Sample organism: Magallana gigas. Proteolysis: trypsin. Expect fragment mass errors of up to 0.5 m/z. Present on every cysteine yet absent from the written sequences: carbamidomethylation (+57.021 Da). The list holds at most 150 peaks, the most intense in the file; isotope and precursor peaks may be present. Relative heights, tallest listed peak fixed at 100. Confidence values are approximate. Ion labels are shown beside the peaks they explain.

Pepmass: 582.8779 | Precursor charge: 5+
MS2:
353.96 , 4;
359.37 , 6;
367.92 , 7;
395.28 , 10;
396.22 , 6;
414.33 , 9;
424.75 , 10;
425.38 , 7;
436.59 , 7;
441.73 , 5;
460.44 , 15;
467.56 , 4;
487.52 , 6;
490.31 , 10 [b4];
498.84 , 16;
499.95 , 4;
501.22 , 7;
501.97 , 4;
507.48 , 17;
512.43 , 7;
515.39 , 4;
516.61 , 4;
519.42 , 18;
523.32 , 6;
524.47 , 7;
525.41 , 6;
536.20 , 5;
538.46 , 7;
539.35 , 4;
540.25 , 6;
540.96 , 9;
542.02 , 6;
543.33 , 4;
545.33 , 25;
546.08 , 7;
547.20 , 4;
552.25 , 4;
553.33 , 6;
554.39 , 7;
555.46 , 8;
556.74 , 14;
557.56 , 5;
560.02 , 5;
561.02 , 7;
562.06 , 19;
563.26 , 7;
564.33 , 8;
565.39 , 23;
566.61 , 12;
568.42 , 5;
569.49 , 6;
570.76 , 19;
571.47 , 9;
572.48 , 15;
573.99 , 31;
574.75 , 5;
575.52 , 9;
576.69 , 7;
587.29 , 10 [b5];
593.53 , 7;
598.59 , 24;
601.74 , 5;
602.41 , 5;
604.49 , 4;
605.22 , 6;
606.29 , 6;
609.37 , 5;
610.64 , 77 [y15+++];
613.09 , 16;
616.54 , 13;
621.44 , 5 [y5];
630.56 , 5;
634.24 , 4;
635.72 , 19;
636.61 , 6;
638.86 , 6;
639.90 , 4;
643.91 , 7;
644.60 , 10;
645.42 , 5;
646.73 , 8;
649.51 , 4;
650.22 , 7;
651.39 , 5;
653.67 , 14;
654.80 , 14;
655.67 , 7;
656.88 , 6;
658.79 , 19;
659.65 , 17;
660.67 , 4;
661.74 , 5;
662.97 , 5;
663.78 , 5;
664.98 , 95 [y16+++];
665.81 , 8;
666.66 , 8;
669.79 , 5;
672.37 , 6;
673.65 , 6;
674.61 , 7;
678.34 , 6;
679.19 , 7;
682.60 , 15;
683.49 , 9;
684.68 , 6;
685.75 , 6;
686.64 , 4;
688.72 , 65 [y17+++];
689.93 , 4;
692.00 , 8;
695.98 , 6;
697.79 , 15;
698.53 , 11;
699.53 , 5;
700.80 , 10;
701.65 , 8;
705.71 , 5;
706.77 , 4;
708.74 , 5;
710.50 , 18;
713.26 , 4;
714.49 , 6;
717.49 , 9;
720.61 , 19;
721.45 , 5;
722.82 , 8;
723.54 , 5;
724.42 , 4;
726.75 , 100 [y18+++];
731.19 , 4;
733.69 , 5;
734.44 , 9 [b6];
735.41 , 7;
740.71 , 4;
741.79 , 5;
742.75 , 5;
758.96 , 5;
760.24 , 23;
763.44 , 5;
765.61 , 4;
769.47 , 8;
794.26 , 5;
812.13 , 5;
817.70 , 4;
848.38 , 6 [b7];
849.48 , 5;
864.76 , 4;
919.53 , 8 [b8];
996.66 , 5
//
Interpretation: M[Oxidation]NIDPFNAYTDENIWHALQHSHLK
How sure: probable, 85%
Not ruled out: something unlisted (unlikely, 15%)
PTMs: oxidation on M1
Formula: C130H188N36O39S
Share of listed intensity explained: 25%
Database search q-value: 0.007
Measured neutral mass: 2909.353 Da
Order not shown by the fragments: M1-D4, T10-Q19, H20-K24